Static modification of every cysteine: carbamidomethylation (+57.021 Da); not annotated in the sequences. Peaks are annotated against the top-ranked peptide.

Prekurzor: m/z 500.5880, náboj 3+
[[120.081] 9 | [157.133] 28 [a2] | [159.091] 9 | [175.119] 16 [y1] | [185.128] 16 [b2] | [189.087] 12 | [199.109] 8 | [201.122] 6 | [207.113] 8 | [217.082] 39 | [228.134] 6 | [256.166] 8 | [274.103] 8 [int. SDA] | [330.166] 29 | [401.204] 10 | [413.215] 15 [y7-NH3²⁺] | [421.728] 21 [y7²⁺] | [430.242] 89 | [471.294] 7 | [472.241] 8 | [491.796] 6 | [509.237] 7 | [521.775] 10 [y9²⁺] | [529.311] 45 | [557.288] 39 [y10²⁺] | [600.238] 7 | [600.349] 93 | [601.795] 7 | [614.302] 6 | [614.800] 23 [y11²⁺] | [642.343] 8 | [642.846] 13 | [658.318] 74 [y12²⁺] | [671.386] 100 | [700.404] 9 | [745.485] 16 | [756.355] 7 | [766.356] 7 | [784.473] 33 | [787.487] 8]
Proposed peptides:
1. ALSDAAEPGLREDR: strong
Calculated monoisotopic mass: 1498.7376 Da; Explained intensity: 29%; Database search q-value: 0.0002; Source protein: Eukaryotic translation initiation factor 2A (TGME49_204160, S8GDZ2); Protein's organism: Toxoplasma gondii; Neutral mass: 1498.742 Da; Residues the ladder does not order: A1-L2, A6-E7, P8-D13

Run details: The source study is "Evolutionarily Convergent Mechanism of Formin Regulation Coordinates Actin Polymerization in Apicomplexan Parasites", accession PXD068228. organism=Toxoplasma gondii ME49. Recorded for this sample: strain: ME49; extract: in-gel tryptic digest. The digestion used trypsin. The spectra were recorded on Orbitrap Eclipse.